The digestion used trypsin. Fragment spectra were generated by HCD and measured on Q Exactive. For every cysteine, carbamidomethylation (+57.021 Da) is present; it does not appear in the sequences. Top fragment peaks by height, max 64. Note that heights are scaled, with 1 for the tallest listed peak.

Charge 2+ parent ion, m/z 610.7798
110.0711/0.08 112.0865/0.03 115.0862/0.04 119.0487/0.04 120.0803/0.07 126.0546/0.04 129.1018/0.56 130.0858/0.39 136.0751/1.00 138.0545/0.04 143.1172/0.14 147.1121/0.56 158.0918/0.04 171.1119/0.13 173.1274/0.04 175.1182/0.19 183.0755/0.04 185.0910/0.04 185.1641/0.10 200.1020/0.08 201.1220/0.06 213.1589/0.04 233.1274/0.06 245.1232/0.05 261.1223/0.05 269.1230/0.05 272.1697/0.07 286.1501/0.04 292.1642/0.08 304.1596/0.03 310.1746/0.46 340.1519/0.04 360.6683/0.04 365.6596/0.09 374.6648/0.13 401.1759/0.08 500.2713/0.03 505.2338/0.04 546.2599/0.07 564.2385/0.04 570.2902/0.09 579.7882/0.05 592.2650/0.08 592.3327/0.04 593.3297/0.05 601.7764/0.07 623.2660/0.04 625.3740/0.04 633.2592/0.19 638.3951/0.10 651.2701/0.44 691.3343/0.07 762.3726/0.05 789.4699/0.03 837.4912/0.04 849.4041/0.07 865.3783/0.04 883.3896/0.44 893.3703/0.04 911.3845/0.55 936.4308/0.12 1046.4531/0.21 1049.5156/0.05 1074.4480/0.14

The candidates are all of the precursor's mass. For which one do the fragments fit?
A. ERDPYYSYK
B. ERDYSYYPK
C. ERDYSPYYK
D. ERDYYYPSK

Candidate C, ERDYSPYYK.

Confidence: firm
Matched peaks: [(112.09, "imm R-NH3"), (129.10, "y1-H2O+"), (130.09, "y1-NH3+"), (136.08, "imm Y"), (147.11, "y1+"), (185.09, "internal SP"), (233.13, "internal PY-CO"), (261.12, "internal PY"), (269.12, "b2-NH3+"), (286.15, "b2+"), (292.16, "y2-H2O+"), (310.17, "y2+"), (365.66, "b6-H2O++"), (374.66, "b6++"), (401.18, "b3+"), (546.26, "y8++"), (564.24, "b4+"), (570.29, "y4+"), (601.78, "precursor-H2O++"), (633.26, "b5-H2O+"), (651.27, "b5+"), (883.39, "a7+"), (893.37, "b7-H2O+"), (911.38, "b7+"), (1046.45, "a8+"), (1074.45, "b8+")]